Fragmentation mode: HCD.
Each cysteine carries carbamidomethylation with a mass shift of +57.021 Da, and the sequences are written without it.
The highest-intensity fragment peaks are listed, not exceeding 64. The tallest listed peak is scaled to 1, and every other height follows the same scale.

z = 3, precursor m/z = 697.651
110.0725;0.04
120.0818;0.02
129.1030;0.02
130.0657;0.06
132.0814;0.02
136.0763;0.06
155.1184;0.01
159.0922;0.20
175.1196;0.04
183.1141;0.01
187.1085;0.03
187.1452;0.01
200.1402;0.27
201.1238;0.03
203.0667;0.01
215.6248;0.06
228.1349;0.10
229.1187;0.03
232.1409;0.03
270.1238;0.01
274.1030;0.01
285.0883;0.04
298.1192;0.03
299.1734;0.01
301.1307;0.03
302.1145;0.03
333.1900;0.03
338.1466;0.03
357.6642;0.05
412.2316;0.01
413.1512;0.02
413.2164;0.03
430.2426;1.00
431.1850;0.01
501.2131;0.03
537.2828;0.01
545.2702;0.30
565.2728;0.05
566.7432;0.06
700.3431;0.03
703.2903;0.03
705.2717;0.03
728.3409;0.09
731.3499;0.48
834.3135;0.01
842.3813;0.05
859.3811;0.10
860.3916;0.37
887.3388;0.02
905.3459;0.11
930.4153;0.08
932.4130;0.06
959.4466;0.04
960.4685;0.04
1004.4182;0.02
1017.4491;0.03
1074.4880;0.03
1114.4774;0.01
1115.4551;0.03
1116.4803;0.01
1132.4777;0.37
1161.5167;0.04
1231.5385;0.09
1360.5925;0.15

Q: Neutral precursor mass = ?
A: Result 2089.931 Da; calc: (m/z − 1.00728) × 3.

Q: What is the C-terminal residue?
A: Arginine, R.

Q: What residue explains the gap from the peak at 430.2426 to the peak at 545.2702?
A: They sit 115.0276 apart, and that matches aspartate (D) (residue mass 115.0269).

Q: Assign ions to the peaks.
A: imm. H = 110.0725; imm. Y = 136.0763; imm. W = 159.0922; y1 = 175.1196; a2 = 200.1402; int. VE-CO = 201.1238; int. SD = 203.0667; y4²⁺ = 215.6248; b2 = 228.1349; int. VE = 229.1187; y2 = 232.1409; int. ASD = 274.1030; b3 = 299.1734; int. HY = 301.1307; int. WD = 302.1145; y3 = 333.1900; int. AEH = 338.1466; y6-NH3²⁺ = 357.6642; y4-H2O = 412.2316; y4-NH3 = 413.2164; y4 = 430.2426; int. AEHY = 501.2131; a5 = 537.2828; y5 = 545.2702; b5 = 565.2728; b10²⁺ = 566.7432; a6 = 700.3431; b6 = 728.3409; y6 = 731.3499; y7-H2O = 842.3813; b7 = 859.3811; y7 = 860.3916; b8 = 930.4153; y16²⁺ = 932.4130; b9 = 1017.4491; y9 = 1074.4880; b10-H2O = 1114.4774; b10-NH3 = 1115.4551; b10 = 1132.4777; y10 = 1161.5167; b11 = 1231.5385; b12 = 1360.5925

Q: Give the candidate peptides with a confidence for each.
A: NIAEHYMASDVEWDPTGR
Estimated confidence: 0.99

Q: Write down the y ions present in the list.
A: y1, y2, y3, y4, y5, y6, y7, y9, y10 and y16.